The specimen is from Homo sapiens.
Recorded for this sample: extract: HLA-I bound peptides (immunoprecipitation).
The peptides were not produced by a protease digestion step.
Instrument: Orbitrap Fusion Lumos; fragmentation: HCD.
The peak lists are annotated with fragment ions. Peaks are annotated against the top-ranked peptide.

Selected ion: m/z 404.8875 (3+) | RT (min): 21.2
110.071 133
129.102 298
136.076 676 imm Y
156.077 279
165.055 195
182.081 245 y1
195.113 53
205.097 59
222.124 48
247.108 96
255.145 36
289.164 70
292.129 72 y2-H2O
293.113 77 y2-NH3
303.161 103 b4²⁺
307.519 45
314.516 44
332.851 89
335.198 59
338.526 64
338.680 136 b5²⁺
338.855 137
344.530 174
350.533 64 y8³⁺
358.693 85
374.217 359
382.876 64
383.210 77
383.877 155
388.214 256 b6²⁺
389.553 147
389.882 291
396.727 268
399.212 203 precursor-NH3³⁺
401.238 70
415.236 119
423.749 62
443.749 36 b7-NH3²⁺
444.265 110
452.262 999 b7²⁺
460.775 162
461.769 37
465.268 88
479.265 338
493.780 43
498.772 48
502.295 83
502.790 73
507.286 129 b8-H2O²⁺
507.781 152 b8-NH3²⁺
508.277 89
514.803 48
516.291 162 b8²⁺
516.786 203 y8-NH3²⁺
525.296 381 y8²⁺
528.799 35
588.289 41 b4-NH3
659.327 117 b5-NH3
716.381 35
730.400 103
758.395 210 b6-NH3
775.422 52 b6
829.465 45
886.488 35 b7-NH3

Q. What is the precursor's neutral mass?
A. 1211.641 Da, which is the difference m/z − 1.00728 multiplied by 3.

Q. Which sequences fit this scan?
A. YRREAVKQY (confident, 99%)